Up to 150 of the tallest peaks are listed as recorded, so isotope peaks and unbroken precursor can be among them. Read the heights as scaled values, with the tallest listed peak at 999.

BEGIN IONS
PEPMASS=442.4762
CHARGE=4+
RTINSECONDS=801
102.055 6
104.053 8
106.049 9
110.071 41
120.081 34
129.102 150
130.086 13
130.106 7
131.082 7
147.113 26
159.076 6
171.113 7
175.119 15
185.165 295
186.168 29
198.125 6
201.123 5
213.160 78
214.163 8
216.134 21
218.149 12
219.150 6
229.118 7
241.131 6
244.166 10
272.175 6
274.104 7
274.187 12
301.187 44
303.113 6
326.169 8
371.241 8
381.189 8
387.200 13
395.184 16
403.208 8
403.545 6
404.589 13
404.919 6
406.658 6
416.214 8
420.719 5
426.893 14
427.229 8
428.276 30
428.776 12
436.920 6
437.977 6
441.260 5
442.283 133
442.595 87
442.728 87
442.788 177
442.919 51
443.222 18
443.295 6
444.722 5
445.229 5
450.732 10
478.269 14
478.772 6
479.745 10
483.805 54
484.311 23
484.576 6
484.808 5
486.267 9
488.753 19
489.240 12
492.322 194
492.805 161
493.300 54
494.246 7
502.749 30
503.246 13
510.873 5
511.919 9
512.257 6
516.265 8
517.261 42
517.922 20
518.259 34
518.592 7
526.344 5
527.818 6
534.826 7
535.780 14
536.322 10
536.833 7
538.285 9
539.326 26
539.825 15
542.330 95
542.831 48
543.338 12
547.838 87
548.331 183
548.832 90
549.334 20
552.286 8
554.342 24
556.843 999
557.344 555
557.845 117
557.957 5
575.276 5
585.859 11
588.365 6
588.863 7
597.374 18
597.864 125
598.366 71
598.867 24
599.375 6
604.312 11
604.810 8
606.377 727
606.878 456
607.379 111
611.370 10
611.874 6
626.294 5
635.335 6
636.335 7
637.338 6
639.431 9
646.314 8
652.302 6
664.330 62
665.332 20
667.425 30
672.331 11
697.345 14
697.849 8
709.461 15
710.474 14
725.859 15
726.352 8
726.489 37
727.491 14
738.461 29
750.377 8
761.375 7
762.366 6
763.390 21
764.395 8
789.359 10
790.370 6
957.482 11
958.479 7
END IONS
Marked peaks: y1 = 147.113, y2 = 244.166, y3 = 301.187, y4 = 416.214, y5 = 517.261, y6 = 664.330, y8 2+ = 450.732, y9 = 957.482, y10 2+ = 535.780, y11 2+ = 604.312, y11 3+ = 403.208, y12 3+ = 426.893, y13 2+ = 697.345, y14 2+ = 725.859, y15 3+ = 517.922, y16 4+ = 420.719, b2 = 216.134, b10 2+ = 502.749, b11 2+ = 552.286, b15 2+ = 762.366, y1-H2O = 129.102, y1-NH3 = 130.086, y6-H2O = 646.314, b2-H2O = 198.125, prec-H2O 4+ = 437.977, Imm-H = 110.071, Imm-F = 120.081, y1-H2O 13C = 130.106, y11 3+ 13C = 403.545, y12 3+ 13C = 427.229, b10 2+ 13C = 503.246, y15 3+ 13C = 518.259, y15 3+ 13C2 = 518.592, y11 2+ 13C = 604.810, y6 13C = 665.332, y13 2+ 13C = 697.849, y9 13C = 958.479
Best hit: SKTGDAHLGHVFTDGPK
Confidence in the match: 0.90
Alternative assignments: none
Modified residues: none
Elemental formula: C77H119N23O25
Calculated monoisotopic mass: 1765.8747 Da
Explained intensity: 11%
Bond coverage: 16 of 16
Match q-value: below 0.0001
Observed mass: 1765.876 Da
Residues whose order the peaks leave open: none

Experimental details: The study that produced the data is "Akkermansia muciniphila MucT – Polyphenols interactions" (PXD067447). The sample was prepared from Akkermansia muciniphila ATCC BAA-835. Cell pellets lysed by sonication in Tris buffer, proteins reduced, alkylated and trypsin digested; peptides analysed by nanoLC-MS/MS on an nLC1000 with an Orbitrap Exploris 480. Digestion of the proteins employed trypsin. Mass spectrometer: Orbitrap Exploris 480. Fragmentation method: HCD.